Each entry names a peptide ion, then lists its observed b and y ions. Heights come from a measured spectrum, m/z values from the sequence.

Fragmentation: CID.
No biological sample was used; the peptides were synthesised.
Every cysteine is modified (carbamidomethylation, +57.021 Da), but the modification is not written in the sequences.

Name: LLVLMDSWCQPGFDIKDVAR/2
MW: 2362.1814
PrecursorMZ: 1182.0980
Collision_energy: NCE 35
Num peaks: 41
345.224 3 y3
439.328 1 b4
460.251 4 y4
559.304 1 y10 2+
570.368 2 b5
588.346 5 y5
623.333 1 y11 2+
685.395 4 b6
701.430 34 y6
703.348 2 y12 2+
772.427 2 b7
796.388 1 y13 2+
816.457 10 y7
839.904 7 y14 2+
897.417 4 y15 2+
952.476 1 b16 2+
958.507 5 b8
962.938 4 y16 2+
963.526 7 y8
1009.989 1 b17 2+
1019.480 13 y17 2+
1020.547 10 y9
1059.524 1 b18 2+
1069.014 10 y18 2+
1095.042 1 b19 2+
1117.600 100 y10
1118.537 46 b9
1125.556 2 y19 2+
1245.659 7 y11
1246.596 12 b10
1343.649 1 b11
1400.670 1 b12
1405.689 26 y12
1547.739 2 b13
1591.769 11 y13
1662.766 5 b14
1678.801 21 y14
1775.849 2 b15
1793.828 10 y15
1903.944 1 b16
1924.868 5 y16

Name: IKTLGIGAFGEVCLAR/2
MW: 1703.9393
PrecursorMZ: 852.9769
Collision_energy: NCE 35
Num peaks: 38
242.186 1 b2
246.156 1 y2
343.234 5 b3
359.240 1 y3
451.279 1 b9 2+
456.318 3 b4
476.239 3 y8 2+
479.790 1 b10 2+
511.758 2 y9 2+
513.340 9 b5
519.271 9 y4
540.269 2 y10 2+
544.311 5 b11 2+
618.339 13 y5
625.322 4 y12 2+
626.424 29 b6
683.445 8 b7
730.403 3 b14 2+
732.387 5 y14 2+
747.382 9 y6
754.482 17 b8
796.435 23 y15 2+
804.403 35 y7
901.551 14 b9
951.472 32 y8
958.572 8 b10
1022.509 16 y9
1079.530 100 y10
1087.615 10 b11
1186.683 8 b12
1192.614 20 y11
1249.636 36 y12
1346.714 2 b13
1362.720 12 y13
1459.798 3 b14
1463.767 24 y14
1530.835 4 b15
1591.862 1 y15

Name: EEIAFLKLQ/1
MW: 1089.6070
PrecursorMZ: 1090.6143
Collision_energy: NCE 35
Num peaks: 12
372.177 3 b3
388.255 11 y3
443.214 5 b4
501.340 8 y4
590.282 12 b5
648.408 7 y5
703.366 23 b6
719.445 5 y6
831.461 9 b7
832.529 7 y7
944.545 100 b8
961.572 3 y8